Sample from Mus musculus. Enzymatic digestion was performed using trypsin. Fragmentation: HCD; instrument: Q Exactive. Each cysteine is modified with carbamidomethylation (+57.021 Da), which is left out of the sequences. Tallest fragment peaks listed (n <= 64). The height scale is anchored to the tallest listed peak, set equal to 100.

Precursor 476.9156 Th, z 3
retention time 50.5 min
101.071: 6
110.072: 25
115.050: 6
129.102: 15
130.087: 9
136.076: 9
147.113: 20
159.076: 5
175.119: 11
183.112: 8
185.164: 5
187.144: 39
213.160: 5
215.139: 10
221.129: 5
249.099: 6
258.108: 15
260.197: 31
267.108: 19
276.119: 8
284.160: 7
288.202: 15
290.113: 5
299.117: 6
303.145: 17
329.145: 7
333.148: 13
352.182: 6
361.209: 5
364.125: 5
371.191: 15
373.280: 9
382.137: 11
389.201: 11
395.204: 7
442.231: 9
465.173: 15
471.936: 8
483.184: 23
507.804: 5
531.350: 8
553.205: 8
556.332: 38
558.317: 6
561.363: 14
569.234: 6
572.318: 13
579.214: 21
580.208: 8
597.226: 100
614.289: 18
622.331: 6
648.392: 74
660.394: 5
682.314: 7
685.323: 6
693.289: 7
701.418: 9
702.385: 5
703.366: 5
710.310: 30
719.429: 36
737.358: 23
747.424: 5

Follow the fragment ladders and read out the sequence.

Charge 3+ and m/z 476.9156 put the neutral mass of the precursor at 1427.725 Da.

y ladder, read from the C-terminal end, beginning with water plus a proton (19.018):
y1 147.113: +128.095 = K
y2 260.197: +113.084 = L/I
y3 373.280: +113.083 = L/I
y5 561.363: +188.083 = perhaps S + T (order unknown)
y6 648.392: +87.029 = S
y7 719.429: +71.037 = A
Beyond the last y ion, up to the whole peptide (MH+): 709.30 = a gap, left open

b series, read from the N-terminus, starting from a proton (1.007):
b2 267.108: +266.101 = perhaps E + H (order unknown)
b3 382.137: +115.029 = D
b4 483.184: +101.047 = T
b5 597.226: +114.042 = N
b6 710.310: +113.084 = L/I

Sequence with mass gaps: <266.101>DTNLAS<188.083>LLK. L stands for leucine or isoleucine, which have the same mass.

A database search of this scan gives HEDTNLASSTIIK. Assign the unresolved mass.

266.101: HE, 266.102 by calculation
188.083: ST, 188.080 by calculation
Its calculated mass is 1427.726 Da, and the precursor gives 1427.725.

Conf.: very strong, 99%
Assignments:
ion	m/z
imm. H	110.072
y(1)-H2O	129.102
y(1)-NH3	130.087
y(1)	147.113
int AS	159.076
y(3)++	187.144
int TI	215.139
b(2)-H2O	249.099
int SST-H2O	258.108
y(2)	260.197
b(2)	267.108
int SST	276.119
b(5)-H2O++	290.113
b(5)++	299.117
b(3)-H2O	364.125
y(3)	373.280
b(3)	382.137
int SSTI	389.201
b(4)-H2O	465.173
b(4)	483.184
y(5)	561.363
a(5)	569.234
b(5)-H2O	579.214
b(5)	597.226
y(6)	648.392
a(6)	682.314
b(6)-NH3	693.289
y(7)-H2O	701.418
b(6)	710.310
y(7)	719.429